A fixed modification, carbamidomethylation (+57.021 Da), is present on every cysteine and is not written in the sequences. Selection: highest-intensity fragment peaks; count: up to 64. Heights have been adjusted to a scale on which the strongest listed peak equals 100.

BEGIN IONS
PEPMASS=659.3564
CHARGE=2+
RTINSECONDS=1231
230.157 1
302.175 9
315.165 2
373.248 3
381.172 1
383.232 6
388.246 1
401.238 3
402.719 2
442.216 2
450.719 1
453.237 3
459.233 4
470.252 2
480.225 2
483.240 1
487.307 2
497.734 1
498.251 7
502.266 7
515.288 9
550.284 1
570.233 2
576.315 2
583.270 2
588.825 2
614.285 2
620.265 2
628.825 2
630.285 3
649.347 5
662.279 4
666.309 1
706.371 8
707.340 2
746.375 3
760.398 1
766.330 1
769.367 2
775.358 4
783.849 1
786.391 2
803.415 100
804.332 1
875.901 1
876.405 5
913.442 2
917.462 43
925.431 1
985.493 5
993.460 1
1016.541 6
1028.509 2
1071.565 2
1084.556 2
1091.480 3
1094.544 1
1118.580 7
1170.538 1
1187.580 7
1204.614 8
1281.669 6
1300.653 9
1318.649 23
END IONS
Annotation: y4+ 502.266, y5+ 649.347, y6+ 706.371, y7+ 803.415, y8+ 917.462, y8++ 459.233, y9+ 1016.541, y11+ 1204.614, b3+ 302.175, b4+ 401.238, b5+ 515.288, y7-NH3+ 786.391, y8-NH3++ 450.719, y10-H2O++ 550.284, y11-NH3+ 1187.580, b4-H2O+ 383.232, b5-NH3+ 498.251, b9-NH3+ 913.442, a4+ 373.248
ID: ISTVNPGFNVNR
Confidence in the match: 0.99
PTMs: none
Elemental formula: C57H92N18O18
Calculated monoisotopic mass: 1316.6837 Da
Error: +11.0 ppm
Matched intensity: 64%
Cleavages seen: 7 of 11
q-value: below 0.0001
Precursor neutral mass: 1316.698 Da
Order taken from the database: S2-T3, N9-R12

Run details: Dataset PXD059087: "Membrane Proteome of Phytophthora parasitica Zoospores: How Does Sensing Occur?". The sample was prepared from Phytophthora nicotianae. Experimental condition: material: zoospore flagella membrane fraction; time: zoospore stage; medium: V8 liquid medium, then 2% water agar for 7 days, zoospores released in water; extract: membrane-enriched (Mem-PER), SDS-PAGE gel band in-gel tryptic digest. Enzyme used for proteolysis: trypsin. For these measurements the instrument was timsTOF Pro.